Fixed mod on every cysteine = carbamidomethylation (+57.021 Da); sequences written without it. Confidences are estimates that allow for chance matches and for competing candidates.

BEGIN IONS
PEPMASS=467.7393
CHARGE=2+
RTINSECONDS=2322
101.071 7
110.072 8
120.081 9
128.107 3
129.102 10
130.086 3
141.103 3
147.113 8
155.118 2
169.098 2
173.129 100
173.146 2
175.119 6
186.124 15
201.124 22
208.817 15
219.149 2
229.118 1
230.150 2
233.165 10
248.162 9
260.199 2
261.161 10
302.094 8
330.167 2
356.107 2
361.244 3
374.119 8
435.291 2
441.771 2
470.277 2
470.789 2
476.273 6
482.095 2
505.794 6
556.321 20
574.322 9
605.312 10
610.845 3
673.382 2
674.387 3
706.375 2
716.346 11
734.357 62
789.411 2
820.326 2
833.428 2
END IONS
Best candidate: TVEEDLTK, 0.99
Mods: none
Formula: C39H67N9O17
Share of listed intensity explained: 62%
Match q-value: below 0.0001
Protein: ATP-dependent zinc metalloprotease FtsH (ftsH, A0A3S6QMJ7)
Taxon: Liquorilactobacillus hordei
Precursor neutral mass: 933.464 Da
Order not shown by the fragments: none
Assignments: y1 +K = 147.113, y2 +T = 248.162, y3 +L = 361.244, y4 +D = 476.273, y5 +E = 605.312, y6 +E = 734.357, y7 +V = 833.428, b2 +TV = 201.124, b3 +E = 330.167, y1-H2O = 129.102, y1-NH3 = 130.086, y2-H2O = 230.150, y6-H2O = 716.346, a2 = 173.129, VE internal = 229.118, EED-H2O internal = 356.107, EED internal = 374.119

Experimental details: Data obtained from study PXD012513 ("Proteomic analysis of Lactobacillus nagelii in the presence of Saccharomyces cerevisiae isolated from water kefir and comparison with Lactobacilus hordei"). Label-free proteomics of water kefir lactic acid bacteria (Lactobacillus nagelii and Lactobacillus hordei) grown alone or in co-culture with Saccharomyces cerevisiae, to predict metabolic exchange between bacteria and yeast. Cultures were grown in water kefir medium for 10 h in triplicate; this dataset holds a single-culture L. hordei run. The sample: organism: Liquorilactobacillus hordei; strain: TMW 1.1822; material: whole culture cells; treatment: none (single culture); time: 10 hour; medium: water kefir medium. Proteins were subjected to digestion with trypsin. The mass spectrometer used was Q Exactive HF, with HCD as the fragmentation method.